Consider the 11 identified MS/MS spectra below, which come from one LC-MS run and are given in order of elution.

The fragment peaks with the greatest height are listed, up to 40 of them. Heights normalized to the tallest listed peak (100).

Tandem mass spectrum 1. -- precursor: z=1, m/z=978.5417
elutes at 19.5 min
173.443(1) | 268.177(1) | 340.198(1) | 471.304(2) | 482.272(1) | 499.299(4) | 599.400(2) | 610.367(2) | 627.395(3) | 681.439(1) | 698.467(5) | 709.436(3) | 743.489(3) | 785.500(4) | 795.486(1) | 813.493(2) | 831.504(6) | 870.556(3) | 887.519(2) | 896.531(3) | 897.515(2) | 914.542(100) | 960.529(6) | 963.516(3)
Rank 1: AASLRKVSM(+15.99)
Certainty: 0.90
Alternatives: none in contention
Formula: C40H75N13O13S | Calculated mass: 977.5328 Da | Cleavages seen: 3 of 8
Labelled peaks: precursor-CH4SO at 914.542; precursor-H2O at 960.529; a8 at 785.500; b5 at 499.299; b7-NH3 at 709.436; b6 at 627.395; b8 at 813.493; a6 at 599.400; a5 at 471.304; b6-NH3 at 610.367; b8-H2O at 795.486; b5-NH3 at 482.272

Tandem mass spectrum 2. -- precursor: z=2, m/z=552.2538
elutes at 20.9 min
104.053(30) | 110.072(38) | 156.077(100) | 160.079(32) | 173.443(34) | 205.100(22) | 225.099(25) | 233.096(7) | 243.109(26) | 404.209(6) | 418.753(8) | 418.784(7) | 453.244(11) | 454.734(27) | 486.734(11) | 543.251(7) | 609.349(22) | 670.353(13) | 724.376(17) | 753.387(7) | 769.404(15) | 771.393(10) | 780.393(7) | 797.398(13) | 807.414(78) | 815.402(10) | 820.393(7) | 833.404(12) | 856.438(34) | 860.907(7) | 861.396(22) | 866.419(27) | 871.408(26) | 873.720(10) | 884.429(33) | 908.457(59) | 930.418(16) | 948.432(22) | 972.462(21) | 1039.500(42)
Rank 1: MTM(+15.99)DRPLSH
Certainty: 0.99
Alternatives: none in contention
Formula: C44H74N14O15S2 | Calculated mass: 1102.4900 Da | Cleavages seen: 7 of 8
Labelled peaks: y1 at 156.077; y7-CH4SO at 807.414; y8-CH4SO at 908.457; imm(H) at 110.072; b8-CH4SO at 884.429; imm(M) at 104.053; y8-CH4SO^2 at 454.734; y7 at 871.408; y2 at 243.109; y2-H2O at 225.099; y5 at 609.349; b8 at 948.432; b7 at 861.396; a2 at 205.100; y8 at 972.462; y6 at 724.376; b8-H2O at 930.418; b7-CH4SO at 797.398; a7 at 833.404; y4 at 453.244; y8^2 at 486.734; precursor-H2O^2 at 543.251; b2 at 233.096

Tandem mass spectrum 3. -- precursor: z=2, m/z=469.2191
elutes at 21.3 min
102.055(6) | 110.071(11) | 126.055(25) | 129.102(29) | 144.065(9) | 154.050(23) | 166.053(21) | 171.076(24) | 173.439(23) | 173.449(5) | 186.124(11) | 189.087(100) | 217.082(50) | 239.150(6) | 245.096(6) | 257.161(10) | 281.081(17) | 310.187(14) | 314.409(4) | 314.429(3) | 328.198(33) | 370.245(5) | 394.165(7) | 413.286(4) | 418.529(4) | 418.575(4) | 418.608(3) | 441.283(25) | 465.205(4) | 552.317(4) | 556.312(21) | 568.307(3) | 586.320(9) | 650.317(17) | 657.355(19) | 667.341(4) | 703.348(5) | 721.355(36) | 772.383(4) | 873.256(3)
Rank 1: SEAGKALDM(+15.99)
Certainty: 0.99
Alternatives: none in contention
Formula: C37H64N10O16S | Calculated mass: 936.4222 Da | Cleavages seen: 6 of 8
Labelled peaks: a2 at 189.087; b2 at 217.082; y7 at 721.355; internal AGKA at 328.198; y1 at 166.053; b7 at 657.355; y2 at 281.081; y6 at 650.317; internal GK at 186.124; internal AGK at 257.161; y6-CH4SO at 586.320; y3 at 394.165; imm(E) at 102.055; internal GKAL at 370.245; y7-H2O at 703.348; b8 at 772.383; y4 at 465.205

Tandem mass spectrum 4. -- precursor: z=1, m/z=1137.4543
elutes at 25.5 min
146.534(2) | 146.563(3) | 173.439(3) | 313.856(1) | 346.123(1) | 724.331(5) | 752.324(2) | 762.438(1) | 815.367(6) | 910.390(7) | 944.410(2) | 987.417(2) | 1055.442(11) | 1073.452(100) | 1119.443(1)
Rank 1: EESYSRM(+15.99)GY
Certainty: 0.90
Alternatives: none in contention
Formula: C47H68N12O19S | Calculated mass: 1136.4444 Da | Cleavages seen: 2 of 8
Labelled peaks: precursor-CH4SO at 1073.452; y7-CH4SO at 815.367; a6 at 724.331; b6 at 752.324; y8-CH4SO at 944.410; precursor-H2O at 1119.443; b3 at 346.123

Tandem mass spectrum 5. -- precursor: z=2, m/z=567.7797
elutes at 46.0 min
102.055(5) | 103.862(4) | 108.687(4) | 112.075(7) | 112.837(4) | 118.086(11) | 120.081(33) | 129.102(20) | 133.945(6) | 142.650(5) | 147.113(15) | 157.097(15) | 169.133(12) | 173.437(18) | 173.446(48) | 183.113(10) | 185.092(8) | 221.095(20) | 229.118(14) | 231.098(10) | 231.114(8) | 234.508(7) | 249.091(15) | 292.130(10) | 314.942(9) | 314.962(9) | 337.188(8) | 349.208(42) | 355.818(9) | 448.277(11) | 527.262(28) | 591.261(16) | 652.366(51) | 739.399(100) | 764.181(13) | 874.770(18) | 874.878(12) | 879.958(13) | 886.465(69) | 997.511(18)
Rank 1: M(+15.99)TFSGFVTTK
Certainty: 0.99
Alternatives: none in contention
Formula: C51H79N11O16S | Calculated mass: 1133.5427 Da | Cleavages seen: 6 of 9
Labelled peaks: y7 at 739.399; y8 at 886.465; y6 at 652.366; y3 at 349.208; imm(F) at 120.081; y1-H2O at 129.102; a2 at 221.095; y1 at 147.113; b2 at 249.091; y4 at 448.277; internal FSG at 292.130; b2-CH4SO at 185.092

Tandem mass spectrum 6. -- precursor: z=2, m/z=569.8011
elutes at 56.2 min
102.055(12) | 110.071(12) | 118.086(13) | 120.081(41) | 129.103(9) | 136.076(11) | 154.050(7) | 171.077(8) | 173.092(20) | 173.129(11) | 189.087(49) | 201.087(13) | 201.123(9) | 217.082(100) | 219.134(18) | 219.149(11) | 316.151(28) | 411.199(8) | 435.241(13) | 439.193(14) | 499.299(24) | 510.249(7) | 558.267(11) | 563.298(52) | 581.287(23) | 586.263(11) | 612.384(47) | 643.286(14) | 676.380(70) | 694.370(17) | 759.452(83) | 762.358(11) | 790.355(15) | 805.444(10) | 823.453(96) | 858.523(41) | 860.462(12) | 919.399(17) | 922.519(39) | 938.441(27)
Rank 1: SEVFLQRLM(+15.99)
Certainty: 0.99
Alternatives: none in contention
Formula: C50H83N13O15S | Calculated mass: 1137.5852 Da | Cleavages seen: 6 of 8
Labelled peaks: b2 at 217.082; y6 at 823.453; y6-CH4SO at 759.452; y5 at 676.380; y4 at 563.298; a2 at 189.087; y5-CH4SO at 612.384; imm(F) at 120.081; y7-CH4SO at 858.523; y7 at 922.519; b3 at 316.151; y4-CH4SO at 499.299; y3 at 435.241; imm(E) at 102.055; b7 at 860.462
Probable co-eluting peptide: AETHFGFETV/2 at m/z 569.27, with y1 at 118.086; b2 at 201.087; y2 at 219.134; b4 at 439.193; b5 at 586.263; b6 at 643.286; b7 at 790.355; b8 at 919.399

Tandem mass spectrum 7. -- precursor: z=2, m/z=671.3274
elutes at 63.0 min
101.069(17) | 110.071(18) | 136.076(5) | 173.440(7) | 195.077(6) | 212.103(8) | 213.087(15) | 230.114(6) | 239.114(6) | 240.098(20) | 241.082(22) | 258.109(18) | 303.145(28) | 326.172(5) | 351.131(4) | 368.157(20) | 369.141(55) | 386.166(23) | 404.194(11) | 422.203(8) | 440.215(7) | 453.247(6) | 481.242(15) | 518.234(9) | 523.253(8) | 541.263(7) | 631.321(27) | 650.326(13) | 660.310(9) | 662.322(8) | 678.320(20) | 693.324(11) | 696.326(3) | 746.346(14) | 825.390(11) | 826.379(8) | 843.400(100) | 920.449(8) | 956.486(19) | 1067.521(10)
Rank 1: QEQLPDLNTHF
Certainty: 0.99
Alternatives: none in contention
Formula: C59H88N16O20 | Calculated mass: 1340.6361 Da | Cleavages seen: 8 of 10
Labelled peaks: y7 at 843.400; b3-NH3 at 369.141; y2 at 303.145; y5 at 631.321; b3 at 386.166; b2-NH3 at 241.082; b3-H2O at 368.157; internal PDLNTH at 678.320; b2-H2O at 240.098; y8 at 956.486; b2 at 258.109; imm(H) at 110.071; a1 at 101.069; internal PD at 213.087; b4-H2O at 481.242; y6 at 746.346; b6-H2O at 693.324; y3 at 404.194; y7-H2O at 825.390; y9-NH3 at 1067.521; y4 at 518.234; y7-NH3 at 826.379; y7^2 at 422.203; b8-H2O at 920.449; precursor-H2O^2 at 662.322; internal PDLN at 440.215; internal PDLNT at 541.263; a2 at 230.114; internal TH at 239.114; internal LPD at 326.172

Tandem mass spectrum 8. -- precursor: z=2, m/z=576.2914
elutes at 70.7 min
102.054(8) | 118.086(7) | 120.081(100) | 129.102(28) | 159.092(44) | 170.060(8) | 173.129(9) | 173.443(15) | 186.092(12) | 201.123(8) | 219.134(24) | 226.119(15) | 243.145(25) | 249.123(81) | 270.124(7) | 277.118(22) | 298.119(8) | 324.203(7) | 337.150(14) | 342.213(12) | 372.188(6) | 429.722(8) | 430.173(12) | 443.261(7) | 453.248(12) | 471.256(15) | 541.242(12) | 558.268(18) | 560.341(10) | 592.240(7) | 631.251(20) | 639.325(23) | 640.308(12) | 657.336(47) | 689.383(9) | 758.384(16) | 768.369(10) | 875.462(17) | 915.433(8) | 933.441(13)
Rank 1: FEWENKVTV
Certainty: 0.99
Alternatives: none in contention
Formula: C54H78N12O16 | Calculated mass: 1150.5659 Da | Cleavages seen: 5 of 8
Labelled peaks: imm(F) at 120.081; a2 at 249.123; imm(W) at 159.092; internal NK at 243.145; y2 at 219.134; b2 at 277.118; internal WENK at 558.268; y7 at 875.462; internal ENKV at 471.256; b7 at 933.441; internal NKV at 342.213; internal WEN at 430.173; y5 at 560.341; y6 at 689.383; y7-NH3^2 at 429.722; b7-H2O at 915.433; y2-H2O at 201.123; imm(E) at 102.054; b4 at 592.240; y1 at 118.086; internal NKVT at 443.261; internal ENK at 372.188

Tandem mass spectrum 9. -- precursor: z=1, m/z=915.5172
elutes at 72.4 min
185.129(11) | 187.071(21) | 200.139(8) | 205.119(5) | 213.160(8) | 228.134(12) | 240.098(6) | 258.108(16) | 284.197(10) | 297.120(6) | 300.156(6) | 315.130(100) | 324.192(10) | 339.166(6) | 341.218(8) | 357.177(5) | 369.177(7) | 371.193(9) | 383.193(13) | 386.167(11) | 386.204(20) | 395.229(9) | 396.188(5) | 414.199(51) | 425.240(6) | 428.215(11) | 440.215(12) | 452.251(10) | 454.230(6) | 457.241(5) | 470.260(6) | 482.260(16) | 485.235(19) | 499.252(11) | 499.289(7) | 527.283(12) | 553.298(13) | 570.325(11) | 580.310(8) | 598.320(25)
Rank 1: GEQVIALSV
Certainty: 0.99
Alternatives: none in contention
Formula: C40H70N10O14 | Calculated mass: 914.5073 Da | Cleavages seen: 6 of 8
Labelled peaks: b3 at 315.130; b4 at 414.199; b6 at 598.320; b2 at 187.071; a4 at 386.204; internal EQ at 258.108; b5 at 527.283; internal QV at 228.134; internal IA at 185.129; a6 at 570.325; internal VIA at 284.197; b6-H2O at 580.310; internal QV-CO at 200.139; internal VI at 213.160; internal QVI at 341.218; a5 at 499.289; internal EQ-H2O at 240.098; internal EQV-H2O at 339.166; internal EQVI at 470.260; b4-H2O at 396.188; internal EQV at 357.177; y2 at 205.119

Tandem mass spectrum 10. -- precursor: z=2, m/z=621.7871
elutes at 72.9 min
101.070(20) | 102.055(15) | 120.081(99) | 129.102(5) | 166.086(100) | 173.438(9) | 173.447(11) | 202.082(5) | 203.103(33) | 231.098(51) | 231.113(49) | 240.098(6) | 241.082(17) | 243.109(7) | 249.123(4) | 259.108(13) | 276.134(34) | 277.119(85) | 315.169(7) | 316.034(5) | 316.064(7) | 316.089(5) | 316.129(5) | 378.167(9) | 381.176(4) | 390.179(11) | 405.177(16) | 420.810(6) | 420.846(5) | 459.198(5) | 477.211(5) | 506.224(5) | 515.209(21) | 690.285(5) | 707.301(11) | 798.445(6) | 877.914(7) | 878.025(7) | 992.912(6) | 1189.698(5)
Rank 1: TEFQNSLQEF
Certainty: 0.98
Alternatives: none in contention
Formula: C55H79N13O20 | Calculated mass: 1241.5564 Da | Cleavages seen: 5 of 9
Labelled peaks: y1 at 166.086; imm(F) at 120.081; y2-H2O at 277.119; b2 at 231.098; internal FQ at 276.134; a2 at 203.103; imm(Q) at 101.070; y3-H2O at 405.177; imm(E) at 102.055; b6 at 707.301; internal FQN at 390.179; b3 at 378.167; internal QN at 243.109; internal NSL at 315.169; internal NS at 202.082; b4 at 506.224; internal FQNS at 477.211

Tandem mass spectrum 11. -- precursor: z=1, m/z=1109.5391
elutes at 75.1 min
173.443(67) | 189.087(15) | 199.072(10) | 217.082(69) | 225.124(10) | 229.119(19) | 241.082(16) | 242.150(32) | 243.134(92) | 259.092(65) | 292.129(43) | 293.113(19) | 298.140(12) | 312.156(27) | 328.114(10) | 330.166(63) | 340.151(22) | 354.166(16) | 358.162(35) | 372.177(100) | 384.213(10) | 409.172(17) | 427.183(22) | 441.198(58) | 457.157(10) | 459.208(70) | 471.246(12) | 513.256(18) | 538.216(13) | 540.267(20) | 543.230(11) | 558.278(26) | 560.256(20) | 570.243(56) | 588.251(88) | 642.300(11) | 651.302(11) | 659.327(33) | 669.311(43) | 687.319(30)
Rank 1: SELEEVIQY
Certainty: 0.99
Alternatives: none in contention
Formula: C49H76N10O19 | Calculated mass: 1108.5288 Da | Cleavages seen: 5 of 8
Labelled peaks: internal ELE at 372.177; b5 at 588.251; b4 at 459.208; b2 at 217.082; b3 at 330.166; b4-H2O at 441.198; b5-H2O at 570.243; b6-H2O at 669.311; y2-H2O at 292.129; internal EEV at 358.162; a6 at 659.327; b6 at 687.319; internal EEV-H2O at 340.151; a5 at 560.256; internal ELE-H2O at 354.166; a2 at 189.087; internal LEEV at 471.246

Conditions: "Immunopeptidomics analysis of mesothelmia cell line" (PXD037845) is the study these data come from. Origin (species): Homo sapiens. Was there a digestion step? No, the peptides were measured without protease treatment. Measured on Orbitrap Fusion.